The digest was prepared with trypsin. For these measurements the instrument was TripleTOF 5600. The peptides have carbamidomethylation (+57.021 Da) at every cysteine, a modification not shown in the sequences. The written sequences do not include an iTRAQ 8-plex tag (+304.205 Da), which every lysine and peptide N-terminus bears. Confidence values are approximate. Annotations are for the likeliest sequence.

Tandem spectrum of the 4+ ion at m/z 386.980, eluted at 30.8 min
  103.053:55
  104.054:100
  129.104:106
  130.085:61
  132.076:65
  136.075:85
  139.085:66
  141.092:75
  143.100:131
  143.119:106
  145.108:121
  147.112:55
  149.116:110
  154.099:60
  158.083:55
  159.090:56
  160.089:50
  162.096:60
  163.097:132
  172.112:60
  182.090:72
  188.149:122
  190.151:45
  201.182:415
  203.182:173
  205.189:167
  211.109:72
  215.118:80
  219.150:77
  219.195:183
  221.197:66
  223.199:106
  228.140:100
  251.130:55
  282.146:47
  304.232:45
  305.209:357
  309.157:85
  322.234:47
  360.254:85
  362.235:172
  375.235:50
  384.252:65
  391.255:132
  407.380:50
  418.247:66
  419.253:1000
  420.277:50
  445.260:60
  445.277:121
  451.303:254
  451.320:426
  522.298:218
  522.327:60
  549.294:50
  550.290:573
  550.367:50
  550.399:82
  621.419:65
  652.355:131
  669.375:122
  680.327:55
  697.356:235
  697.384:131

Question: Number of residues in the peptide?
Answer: Peptide length = 8 residues.

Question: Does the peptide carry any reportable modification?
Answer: No reportable modification.

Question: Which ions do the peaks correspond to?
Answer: 451.320 y1, 621.419 y3, 375.235 y4^2, 419.253 b1, 550.290 b2, 697.356 b3, 680.327 b3-NH3, 391.255 a1, 522.298 a2, 669.375 a3, 104.054 imm. M, 305.209 cleaved tag

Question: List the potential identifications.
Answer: NMFVQAVK 95%

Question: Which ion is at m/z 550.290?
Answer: m/z 550.290 is labelled b2, which refers to the first 2 residues (NM), charge 1+.